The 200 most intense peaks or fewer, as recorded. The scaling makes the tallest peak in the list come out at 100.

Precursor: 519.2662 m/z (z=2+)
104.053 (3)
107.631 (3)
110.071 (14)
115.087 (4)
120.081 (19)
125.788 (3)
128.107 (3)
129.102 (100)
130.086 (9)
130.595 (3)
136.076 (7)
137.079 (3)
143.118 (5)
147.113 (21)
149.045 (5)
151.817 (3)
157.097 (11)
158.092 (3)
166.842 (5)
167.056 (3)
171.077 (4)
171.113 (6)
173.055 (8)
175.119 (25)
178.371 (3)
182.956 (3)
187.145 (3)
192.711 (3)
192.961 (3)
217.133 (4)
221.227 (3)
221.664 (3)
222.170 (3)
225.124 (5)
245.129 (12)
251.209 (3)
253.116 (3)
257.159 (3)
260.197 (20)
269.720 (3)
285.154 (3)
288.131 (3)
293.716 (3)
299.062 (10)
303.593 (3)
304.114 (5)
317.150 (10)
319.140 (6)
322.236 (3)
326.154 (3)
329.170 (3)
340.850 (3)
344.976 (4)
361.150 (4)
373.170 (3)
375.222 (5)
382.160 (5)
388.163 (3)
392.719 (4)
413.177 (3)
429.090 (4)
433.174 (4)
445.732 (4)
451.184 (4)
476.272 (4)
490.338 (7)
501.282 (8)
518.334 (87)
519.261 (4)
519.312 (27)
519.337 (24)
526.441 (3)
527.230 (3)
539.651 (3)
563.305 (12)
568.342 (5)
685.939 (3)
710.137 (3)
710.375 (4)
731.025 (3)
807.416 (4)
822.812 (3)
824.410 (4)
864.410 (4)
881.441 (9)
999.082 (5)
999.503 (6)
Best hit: [Carbamyl]-IGNFSTDIK [99%]
Molecular formula: C45H72N12O16 | Calculated mass: 1036.5189 Da | Error: -1.0 ppm | Bond coverage: 8 of 8 | Species: Homo sapiens | Residues the ladder does not order: none
Fragment matches: Imm-F (120.08); a_1 (129.10); y_1-NH3 (130.09); y_1 (147.11); b_1 (157.10); y_2 (260.20); STD internal (304.11); GNF internal (319.14); y_3 (375.22); FSTD internal (451.18); y_4 (476.27); y_5 (563.31); y_6 (710.38); y_7 (824.41); y_8-NH3 (864.41); y_8 (881.44)

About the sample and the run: Source species: Homo sapiens. Sample details: clinical group: histologically normal; time: adult; material: CD4+ T cells; extract: basic reversed-phase peptide fractionation; method: basic reversed-phase fractionation, LTQ Orbitrap Velos; fraction: 06. Proteolytic enzyme: trypsin. The spectra were recorded with HCD fragmentation.